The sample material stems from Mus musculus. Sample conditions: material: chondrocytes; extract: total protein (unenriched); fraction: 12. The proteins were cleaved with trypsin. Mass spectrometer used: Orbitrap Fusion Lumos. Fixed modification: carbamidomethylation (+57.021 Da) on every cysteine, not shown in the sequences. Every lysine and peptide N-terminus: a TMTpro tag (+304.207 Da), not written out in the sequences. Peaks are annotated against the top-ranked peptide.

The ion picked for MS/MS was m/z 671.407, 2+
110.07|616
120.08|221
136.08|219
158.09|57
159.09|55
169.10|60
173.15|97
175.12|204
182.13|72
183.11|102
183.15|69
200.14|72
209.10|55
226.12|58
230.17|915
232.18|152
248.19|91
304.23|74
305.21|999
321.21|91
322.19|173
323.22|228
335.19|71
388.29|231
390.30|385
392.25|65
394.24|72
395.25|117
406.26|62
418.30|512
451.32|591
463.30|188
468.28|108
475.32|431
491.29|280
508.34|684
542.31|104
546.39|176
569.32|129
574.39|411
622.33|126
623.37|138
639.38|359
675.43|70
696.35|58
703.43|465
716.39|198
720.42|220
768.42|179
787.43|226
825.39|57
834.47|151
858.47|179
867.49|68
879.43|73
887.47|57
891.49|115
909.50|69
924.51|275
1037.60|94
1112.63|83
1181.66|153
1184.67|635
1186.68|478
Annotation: y1 +K at 451.32, y2 +G at 508.34, y3 +M at 639.38, y4 +E at 768.42, y5 +V at 867.49, y6 +G at 924.51, b1 +L at 418.30, b2 +G at 475.32, b3 +V at 574.39, b4 +E at 703.43, b5 +M at 834.47, b6 +G at 891.49, a1 at 390.30, a3 at 546.39, a4 at 675.43, whole tag at 305.21
Best hit: LGVEMGK
Match probability: 99%
PTMs: only the fixed ones | Formula: C47[13C]14H106N10[15N]4O16S | Intensity explained: 42% | Backbone bonds with an ion: 6 of 6 | Source protein: Phosphoribosyl pyrophosphate synthase-associated protein 2 (Prpsap2, Q8R574) | Protein positions: 42-48 | Taxon: Mus musculus | Observed mass: 1340.799 Da | Order not fixed by the main ion series: none
Apparently also in the isolation window: YTFAAHMDGTYK (3+), giving b2 at 569.32, b3 at 716.39, b4 at 787.43, b5 at 858.47, y5 at 887.47